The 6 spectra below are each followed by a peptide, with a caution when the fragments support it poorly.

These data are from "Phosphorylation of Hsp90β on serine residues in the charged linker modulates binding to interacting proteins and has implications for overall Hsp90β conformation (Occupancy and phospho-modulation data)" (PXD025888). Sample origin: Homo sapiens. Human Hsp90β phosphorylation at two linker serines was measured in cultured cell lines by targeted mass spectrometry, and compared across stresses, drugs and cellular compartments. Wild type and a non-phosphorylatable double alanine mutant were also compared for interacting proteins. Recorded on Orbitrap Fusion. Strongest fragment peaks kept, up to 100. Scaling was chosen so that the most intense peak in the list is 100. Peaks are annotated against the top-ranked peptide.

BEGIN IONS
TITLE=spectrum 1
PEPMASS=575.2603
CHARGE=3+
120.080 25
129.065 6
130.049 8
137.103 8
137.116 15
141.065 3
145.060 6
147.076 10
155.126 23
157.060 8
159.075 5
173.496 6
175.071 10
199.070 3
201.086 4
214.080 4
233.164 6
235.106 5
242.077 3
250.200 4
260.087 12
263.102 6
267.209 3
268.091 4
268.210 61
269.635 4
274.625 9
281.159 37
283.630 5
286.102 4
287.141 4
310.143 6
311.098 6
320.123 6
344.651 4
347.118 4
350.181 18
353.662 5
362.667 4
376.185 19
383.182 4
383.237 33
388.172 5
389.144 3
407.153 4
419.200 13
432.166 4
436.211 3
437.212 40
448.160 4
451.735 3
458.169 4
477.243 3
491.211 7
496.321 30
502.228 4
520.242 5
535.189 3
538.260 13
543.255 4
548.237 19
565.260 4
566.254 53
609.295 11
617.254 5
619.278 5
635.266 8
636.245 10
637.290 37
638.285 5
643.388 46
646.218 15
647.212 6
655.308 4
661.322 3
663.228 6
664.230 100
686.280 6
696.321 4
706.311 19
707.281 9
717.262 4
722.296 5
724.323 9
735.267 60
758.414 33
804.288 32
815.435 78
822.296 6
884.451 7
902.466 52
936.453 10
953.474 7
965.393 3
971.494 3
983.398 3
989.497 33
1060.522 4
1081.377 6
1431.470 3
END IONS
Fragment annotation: 120.080 [F immonium] | 137.116 [y1-H2O] | 141.065 [int AS-H2O] | 145.060 [int SG] | 147.076 [int SS-CO] | 155.126 [y1] | 157.060 [int SS-H2O] | 159.075 [int AS] | 175.071 [int SS] | 201.086 [int EA] | 235.106 [int DF-CO] | 242.077 [int SGD-H2O] | 250.200 [y2-H2O] | 260.087 [int SGD] | 263.102 [int DF] | 268.210 [y2] | 281.159 [b2] | 283.630 [b5-H3PO4²⁺] | 320.123 [int GDF] | 347.118 [int SSGD] | 350.181 [b3-H3PO4] | 362.667 [b7-H3PO4²⁺] | 376.185 [int DFL] | 383.237 [y3] | 407.153 [int SGDF] | 437.212 [b4-H3PO4] | 448.160 [b3] | 451.735 [y8²⁺] | 491.211 [int DFLD] | 496.321 [y4] | 535.189 [b4] | 566.254 [b5-H3PO4] | 637.290 [b6-H3PO4] | 638.285 [b6-H3PO4 isotope] | 643.388 [y5] | 646.218 [b5-H2O] | 647.212 [b5-H2O isotope] | 664.230 [b5] | 707.281 [a6] | 717.262 [b6-H2O] | 724.323 [b7-H3PO4] | 735.267 [b6] | 758.414 [y6] | 804.288 [b7-H2O] | 815.435 [y7] | 822.296 [b7] | 884.451 [y8-H2O] | 902.466 [y8] | 971.494 [y9-H2O] | 983.398 [b10-H3PO4] | 989.497 [y9] | 1081.377 [b10]
Plausible peptides:
  R(+10.01)NS(+79.97)SEASSGDFLDLK(+8.01) (high, 98%)
Theoretical neutral mass: 1722.7581 Da; Explained intensity: 78%; Bonds covered: 13 of 14; Species: Homo sapiens; Neutral mass: 1722.759 Da

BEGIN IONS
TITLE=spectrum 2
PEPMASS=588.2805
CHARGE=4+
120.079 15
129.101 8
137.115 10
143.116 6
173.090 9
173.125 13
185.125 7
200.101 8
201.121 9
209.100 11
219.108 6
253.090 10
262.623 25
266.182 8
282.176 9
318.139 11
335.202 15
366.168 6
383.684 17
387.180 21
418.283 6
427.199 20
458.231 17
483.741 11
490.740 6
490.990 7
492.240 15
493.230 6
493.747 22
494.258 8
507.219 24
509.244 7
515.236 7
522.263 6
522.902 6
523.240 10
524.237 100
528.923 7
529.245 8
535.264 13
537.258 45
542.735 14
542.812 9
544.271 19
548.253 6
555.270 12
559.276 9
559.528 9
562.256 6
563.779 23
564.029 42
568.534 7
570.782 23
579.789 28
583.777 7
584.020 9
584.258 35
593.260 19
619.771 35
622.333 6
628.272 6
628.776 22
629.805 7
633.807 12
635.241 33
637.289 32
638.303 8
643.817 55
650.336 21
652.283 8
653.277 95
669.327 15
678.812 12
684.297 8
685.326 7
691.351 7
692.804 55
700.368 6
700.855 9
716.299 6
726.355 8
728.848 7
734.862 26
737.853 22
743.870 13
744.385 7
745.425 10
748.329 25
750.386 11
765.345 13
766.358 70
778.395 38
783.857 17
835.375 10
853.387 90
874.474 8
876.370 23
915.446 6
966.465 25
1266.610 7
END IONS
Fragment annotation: 173.090 [int AT] | 173.125 [int LS-CO] | 200.101 [int AQ] | 201.121 [int LS] | 209.100 [int HA] | 262.623 [y4²⁺] | 266.182 [b2] | 318.139 [y5-H2O²⁺] | 335.202 [b3-H3PO4] | 383.684 [y6²⁺] | 387.180 [y3] | 427.199 [y7²⁺] | 458.231 [b8-H3PO4²⁺] | 483.741 [y8²⁺] | 492.240 [y13³⁺] | 493.747 [b9-H3PO4²⁺] | 507.219 [b8²⁺] | 524.237 [y4] | 537.258 [b5-H3PO4] | 542.735 [b9²⁺] | 544.271 [b10-H3PO4²⁺] | 563.779 [p-H3PO4⁴⁺] | 564.029 [p-H3PO4⁴⁺ isotope] | 579.789 [b11-H3PO4²⁺] | 583.777 [p-H2O⁴⁺] | 584.020 [p-NH3⁴⁺] | 584.258 [b10-H2O²⁺] | 593.260 [b10²⁺] | 619.771 [b11-H2O²⁺] | 628.776 [b11²⁺] | 633.807 [y11²⁺] | 635.241 [b5] | 643.817 [b12-H3PO4²⁺] | 650.336 [b6-H3PO4] | 653.277 [y5] | 669.327 [y12²⁺] | 684.297 [b12-NH3²⁺] | 692.804 [b12²⁺] | 700.368 [b13-H3PO4²⁺] | 728.848 [y13-H2O²⁺] | 737.853 [y13²⁺] | 743.870 [b14-H3PO4²⁺] | 766.358 [y6] | 778.395 [b7-H3PO4] | 783.857 [b14-H2O²⁺] | 835.375 [y7-H2O] | 853.387 [y7] | 876.370 [b7] | 915.446 [b8-H3PO4] | 966.465 [y8] | 1266.610 [y11]
Plausible peptides:
  R(+10.01)VS(+79.97)SDLQHATAQLSLEHR(+10.01)DS (medium, 80%)
  R(+10.01)VSS(+79.97)DLQHATAQLSLEHR(+10.01)DS (very low, 15%)
Localization is not certain.
Species: Homo sapiens; Neutral mass: 2349.093 Da

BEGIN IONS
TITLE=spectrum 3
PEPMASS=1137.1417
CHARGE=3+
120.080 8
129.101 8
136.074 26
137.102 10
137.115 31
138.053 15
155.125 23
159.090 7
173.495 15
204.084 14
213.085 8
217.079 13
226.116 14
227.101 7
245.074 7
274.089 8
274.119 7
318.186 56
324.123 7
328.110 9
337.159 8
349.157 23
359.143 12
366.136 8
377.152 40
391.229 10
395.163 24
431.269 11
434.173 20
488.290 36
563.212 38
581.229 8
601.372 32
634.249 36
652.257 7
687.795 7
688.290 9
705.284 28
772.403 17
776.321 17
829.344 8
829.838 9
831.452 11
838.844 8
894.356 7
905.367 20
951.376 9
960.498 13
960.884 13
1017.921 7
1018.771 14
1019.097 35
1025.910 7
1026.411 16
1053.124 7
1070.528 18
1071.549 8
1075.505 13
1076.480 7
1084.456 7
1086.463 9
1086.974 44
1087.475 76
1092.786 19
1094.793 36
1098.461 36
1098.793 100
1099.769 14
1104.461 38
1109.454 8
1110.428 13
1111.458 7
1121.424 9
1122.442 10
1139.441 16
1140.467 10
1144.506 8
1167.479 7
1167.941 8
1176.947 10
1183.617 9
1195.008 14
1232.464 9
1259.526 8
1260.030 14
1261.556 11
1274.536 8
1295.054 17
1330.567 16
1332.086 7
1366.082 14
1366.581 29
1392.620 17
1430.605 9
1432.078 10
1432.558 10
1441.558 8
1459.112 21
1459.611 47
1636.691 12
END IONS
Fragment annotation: 136.074 [Y immonium] | 137.115 [y1-H2O] | 155.125 [y1] | 159.090 [W immonium] | 318.186 [y2] | 324.123 [int HGE] | 395.163 [b4-H3PO4] | 431.269 [y3] | 488.290 [y4] | 581.229 [b6-H3PO4] | 601.372 [y5] | 652.257 [b7-H3PO4] | 687.795 [y11-H2O²⁺] | 688.290 [y11-NH3²⁺] | 829.838 [b16²⁺] | 831.452 [y7] | 951.376 [y16-H2O²⁺] | 960.498 [y8] | 1018.771 [y27³⁺] | 1019.097 [y27³⁺ isotope] | 1025.910 [b20-H3PO4²⁺] | 1026.411 [b20-H3PO4²⁺ isotope] | 1075.505 [y9] | 1086.974 [y18²⁺] | 1087.475 [y18²⁺ isotope] | 1104.461 [p-H3PO4³⁺] | 1139.441 [b12-H3PO4] | 1144.506 [y19²⁺] | 1167.941 [b21²⁺] | 1195.008 [y20²⁺] | 1259.526 [y21²⁺] | 1260.030 [y21²⁺ isotope] | 1295.054 [y22²⁺] | 1330.567 [y23²⁺] | 1366.082 [y24²⁺] | 1366.581 [y24²⁺ isotope] | 1392.620 [y11] | 1430.605 [y25²⁺] | 1459.112 [y26²⁺] | 1459.611 [y26²⁺ isotope] | 1636.691 [y13]
Plausible peptides:
  S(+79.97)STHGEAAAETDSR(+10.01)PADEDMWDETELGLYK(+8.01) (fairly high, 85%)
  SS(+79.97)THGEAAAETDSR(+10.01)PADEDMWDETELGLYK(+8.01) (very low, 10%)
Localization is not certain.
Theoretical neutral mass: 3408.4096 Da; Explained intensity: 48%; Bonds covered: 21 of 29; Species: Homo sapiens; Neutral mass: 3408.403 Da

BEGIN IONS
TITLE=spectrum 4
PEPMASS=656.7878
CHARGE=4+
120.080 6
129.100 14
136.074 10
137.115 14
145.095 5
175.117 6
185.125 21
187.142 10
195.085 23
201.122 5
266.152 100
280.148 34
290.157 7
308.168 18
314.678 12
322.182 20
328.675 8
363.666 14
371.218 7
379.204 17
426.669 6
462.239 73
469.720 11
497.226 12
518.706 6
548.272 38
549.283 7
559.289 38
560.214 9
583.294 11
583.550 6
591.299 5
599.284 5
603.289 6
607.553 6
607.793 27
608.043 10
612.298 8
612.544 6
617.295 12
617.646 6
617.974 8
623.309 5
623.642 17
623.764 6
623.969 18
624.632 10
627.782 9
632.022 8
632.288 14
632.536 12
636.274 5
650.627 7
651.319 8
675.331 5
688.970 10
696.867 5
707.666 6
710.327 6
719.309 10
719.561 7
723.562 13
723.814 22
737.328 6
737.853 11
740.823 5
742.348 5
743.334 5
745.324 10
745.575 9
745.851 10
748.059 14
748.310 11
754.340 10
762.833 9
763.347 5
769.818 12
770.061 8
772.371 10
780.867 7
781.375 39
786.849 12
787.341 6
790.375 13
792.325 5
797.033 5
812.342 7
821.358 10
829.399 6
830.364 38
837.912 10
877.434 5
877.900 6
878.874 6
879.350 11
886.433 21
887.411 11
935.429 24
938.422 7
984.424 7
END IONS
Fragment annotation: 185.125 [y1] | 195.085 [b2] | 201.122 [int LS] | 280.148 [b6-H3PO4²⁺] | 290.157 [b3-H2O] | 308.168 [b3] | 322.182 [y2] | 328.675 [b7-H3PO4²⁺] | 379.204 [b4] | 426.669 [y6²⁺] | 462.239 [b5-H3PO4] | 469.720 [y8-H3PO4²⁺] | 518.706 [y8²⁺] | 548.272 [y4] | 549.283 [y4 isotope] | 559.289 [b6-H3PO4] | 560.214 [b5] | 583.294 [int PPLSST] | 617.295 [y5-H3PO4] | 632.288 [p-H3PO4⁴⁺] | 632.536 [p-H3PO4⁴⁺ isotope] | 636.274 [y10-H3PO4²⁺] | 688.970 [y17³⁺] | 743.334 [y12-H3PO4²⁺] | 786.849 [y13-H3PO4²⁺] | 787.341 [y13-H3PO4²⁺ isotope] | 792.325 [y12²⁺] | 830.364 [y14-H3PO4²⁺] | 837.912 [b16-H3PO4²⁺] | 879.350 [y14²⁺] | 935.429 [y16-H3PO4²⁺] | 984.424 [y16²⁺]
Plausible peptides:
  HGLAT(+79.97)PPLSSTLR(+10.01)S(+79.97)PSHS(+79.97)PEHR(+10.01) (fairly high, 85%)
  HGLAT(+79.97)PPLSSTLR(+10.01)S(+79.97)PS(+79.97)HSPEHR(+10.01) (very low, 10%)
Localization is not certain.
Theoretical neutral mass: 2623.1250 Da; Explained intensity: 41%; Bonds covered: 12 of 21; Species: Homo sapiens; Neutral mass: 2623.122 Da

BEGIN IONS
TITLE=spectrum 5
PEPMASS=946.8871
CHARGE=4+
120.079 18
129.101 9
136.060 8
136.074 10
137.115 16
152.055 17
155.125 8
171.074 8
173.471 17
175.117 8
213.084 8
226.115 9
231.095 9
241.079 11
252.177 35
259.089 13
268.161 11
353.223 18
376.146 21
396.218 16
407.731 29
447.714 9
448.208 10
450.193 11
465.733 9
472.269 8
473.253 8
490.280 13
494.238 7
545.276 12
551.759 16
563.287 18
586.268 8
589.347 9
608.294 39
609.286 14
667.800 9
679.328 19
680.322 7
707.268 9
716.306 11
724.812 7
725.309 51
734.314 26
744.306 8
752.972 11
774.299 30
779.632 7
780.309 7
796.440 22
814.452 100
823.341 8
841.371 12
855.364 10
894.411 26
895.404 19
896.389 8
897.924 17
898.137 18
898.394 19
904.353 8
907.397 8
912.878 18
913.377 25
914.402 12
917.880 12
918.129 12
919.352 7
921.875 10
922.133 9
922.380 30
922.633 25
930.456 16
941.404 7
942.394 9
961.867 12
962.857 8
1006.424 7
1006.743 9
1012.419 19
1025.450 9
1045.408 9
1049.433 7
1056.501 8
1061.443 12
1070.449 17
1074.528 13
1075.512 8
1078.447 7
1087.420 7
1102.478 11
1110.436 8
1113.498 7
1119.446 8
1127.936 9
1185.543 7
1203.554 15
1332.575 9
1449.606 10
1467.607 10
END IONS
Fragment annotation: 120.079 [F immonium] | 136.074 [Y immonium] | 137.115 [y1-H2O] | 155.125 [y1] | 213.084 [int PD] | 226.115 [int QP] | 231.095 [int TE] | 241.079 [int EE-H2O] | 252.177 [y2] | 259.089 [int EE] | 268.161 [b2] | 353.223 [y3] | 376.146 [int YDP] | 396.218 [b3] | 407.731 [y7²⁺] | 465.733 [b8²⁺] | 472.269 [y4-H2O] | 473.253 [y8²⁺] | 490.280 [y4] | 551.759 [b10²⁺] | 563.287 [int PQVHT] | 586.268 [b11-H3PO4²⁺] | 589.347 [y5] | 608.294 [b5] | 667.800 [b12-H3PO4²⁺] | 679.328 [b6] | 680.322 [b6 isotope] | 725.309 [b13-H3PO4²⁺] | 774.299 [b13²⁺] | 796.440 [y7-H2O] | 814.452 [y7] | 855.364 [b15-H3PO4²⁺] | 904.353 [b15²⁺] | 912.878 [b16-H3PO4²⁺] | 913.377 [b16-H3PO4²⁺ isotope] | 922.380 [p-H3PO4⁴⁺] | 922.633 [p-H3PO4⁴⁺ isotope] | 930.456 [b8] | 961.867 [b16²⁺] | 1070.449 [y18-H3PO4²⁺] | 1074.528 [y9] | 1110.436 [y18-H2O²⁺] | 1119.446 [y18²⁺] | 1449.606 [b13-H3PO4]
Plausible peptides:
  TR(+10.01)QPDAK(+8.01)DGDS(+79.97)YDPYDFS(+79.97)DTEEEMPQVHTPK(+8.01) (medium, 70%)
  TR(+10.01)QPDAK(+8.01)DGDS(+79.97)YDPYDFSDT(+79.97)EEEMPQVHTPK(+8.01) (very low, 25%)
Localization is not certain.
Species: Homo sapiens; Neutral mass: 3783.519 Da

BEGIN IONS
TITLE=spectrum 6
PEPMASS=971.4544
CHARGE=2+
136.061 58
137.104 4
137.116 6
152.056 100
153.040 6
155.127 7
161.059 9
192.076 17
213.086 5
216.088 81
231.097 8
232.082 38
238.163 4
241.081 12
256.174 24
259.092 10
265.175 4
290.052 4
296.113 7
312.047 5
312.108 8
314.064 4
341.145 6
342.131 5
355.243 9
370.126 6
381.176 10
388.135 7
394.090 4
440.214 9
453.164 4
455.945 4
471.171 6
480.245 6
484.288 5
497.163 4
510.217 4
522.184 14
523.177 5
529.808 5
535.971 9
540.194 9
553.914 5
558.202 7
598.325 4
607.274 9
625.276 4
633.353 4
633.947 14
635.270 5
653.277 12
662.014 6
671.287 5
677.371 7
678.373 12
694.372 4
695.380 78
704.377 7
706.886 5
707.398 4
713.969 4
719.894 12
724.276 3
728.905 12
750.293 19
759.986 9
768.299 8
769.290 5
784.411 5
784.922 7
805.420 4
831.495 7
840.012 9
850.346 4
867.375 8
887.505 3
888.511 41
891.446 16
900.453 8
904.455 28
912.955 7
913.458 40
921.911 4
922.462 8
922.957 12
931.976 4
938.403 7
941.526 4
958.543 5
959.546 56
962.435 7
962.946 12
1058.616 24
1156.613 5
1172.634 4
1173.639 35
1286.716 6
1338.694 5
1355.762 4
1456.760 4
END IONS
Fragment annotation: 137.116 [y1-H2O] | 155.127 [y1] | 231.097 [a2] | 238.163 [y2-H2O] | 241.081 [b2-H2O] | 256.174 [y2] | 259.092 [b2] | 265.175 [int AGK(+8.01)] | 341.145 [int PNE] | 355.243 [y3] | 370.126 [b3-H2O] | 388.135 [b3] | 440.214 [int PNEV] | 471.171 [b4-H2O] | 484.288 [y4] | 497.163 [int TS(+79.97)ID] | 529.808 [y10²⁺] | 558.202 [b5-H3PO4] | 598.325 [y5] | 671.287 [b6-H3PO4] | 677.371 [y6-H2O] | 695.380 [y6] | 728.905 [y14-H3PO4²⁺] | 831.495 [y7] | 888.511 [y8] | 922.462 [p-H3PO4²⁺] | 922.957 [p-H3PO4²⁺ isotope] | 941.526 [y9-H2O] | 959.546 [y9] | 962.946 [p-NH3²⁺] | 1058.616 [y10] | 1156.613 [y11-NH3] | 1173.639 [y11] | 1286.716 [y12] | 1355.762 [y13-H3PO4]
Plausible peptides:
  EEETS(+79.97)IDVAGK(+8.01)PNEVTK(+8.01) (medium, 80%)
  EEET(+79.97)SIDVAGK(+8.01)PNEVTK(+8.01) (very low, 20%)
Localization is not certain.
Species: Homo sapiens; Neutral mass: 1940.894 Da